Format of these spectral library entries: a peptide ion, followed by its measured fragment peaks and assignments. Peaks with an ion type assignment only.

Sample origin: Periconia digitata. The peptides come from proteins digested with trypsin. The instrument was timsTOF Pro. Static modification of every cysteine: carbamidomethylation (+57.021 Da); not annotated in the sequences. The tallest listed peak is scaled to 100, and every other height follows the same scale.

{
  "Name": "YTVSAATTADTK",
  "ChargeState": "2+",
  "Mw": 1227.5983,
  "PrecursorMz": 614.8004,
  "MZ": [247.103, 265.113, 346.172, 363.191, 433.210, 451.222, 474.238, 504.237, 535.264, 575.281, 618.296, 636.314, 689.339, 707.351, 778.388, 847.405, 865.419, 946.492, 963.435, 964.487, 1065.542, 1228.595],
  "RelativeIntensity": [5, 3, 6, 2, 3, 3, 3, 2, 5, 3, 4, 18, 2, 36, 29, 5, 100, 2, 2, 62, 13, 25],
  "annotation": ["b2-H2O", "b2", "b3-H2O", "y3", "y9++", "b4", "y10-NH3++", "b5-H2O", "y5", "b6-H2O", "y6-H2O", "y6", "y7-H2O", "y7", "y8", "y9-H2O", "y9", "y10-H2O", "b10-H2O", "y10", "y11", "p"]
}
Match probability: 0.99